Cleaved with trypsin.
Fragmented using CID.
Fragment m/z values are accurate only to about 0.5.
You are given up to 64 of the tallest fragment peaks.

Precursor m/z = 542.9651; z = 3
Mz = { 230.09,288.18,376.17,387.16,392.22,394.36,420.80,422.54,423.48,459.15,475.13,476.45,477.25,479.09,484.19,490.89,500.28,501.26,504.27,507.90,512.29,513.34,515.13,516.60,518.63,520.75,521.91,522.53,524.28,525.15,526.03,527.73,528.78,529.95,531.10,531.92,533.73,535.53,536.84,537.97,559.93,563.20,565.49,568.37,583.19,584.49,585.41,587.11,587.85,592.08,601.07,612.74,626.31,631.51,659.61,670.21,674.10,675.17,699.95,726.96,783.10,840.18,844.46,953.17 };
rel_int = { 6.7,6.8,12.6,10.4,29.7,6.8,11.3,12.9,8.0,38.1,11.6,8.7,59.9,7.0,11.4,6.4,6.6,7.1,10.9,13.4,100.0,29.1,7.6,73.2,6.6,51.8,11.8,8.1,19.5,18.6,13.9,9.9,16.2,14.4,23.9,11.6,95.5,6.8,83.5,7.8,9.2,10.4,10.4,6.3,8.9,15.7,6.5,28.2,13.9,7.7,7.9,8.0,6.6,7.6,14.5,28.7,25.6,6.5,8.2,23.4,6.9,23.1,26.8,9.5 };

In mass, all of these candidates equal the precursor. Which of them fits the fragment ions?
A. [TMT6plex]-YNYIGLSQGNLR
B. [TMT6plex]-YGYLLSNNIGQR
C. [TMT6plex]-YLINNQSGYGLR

[TMT6plex]-YNYIGLSQGNLR (A).

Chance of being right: 99%
Fragment annotation: y4^2 230.09; y2 288.18; y7^2 394.36; y8^2 422.54; y4 459.15; b6^2 477.25; b7^2 520.75; prec-H2O^3 536.84; y5 587.11; b3 or b10^2 670.21; y6 674.10; y6 isotope 675.17; b11^2 726.96; b4 783.10; b5 840.18; y8 844.46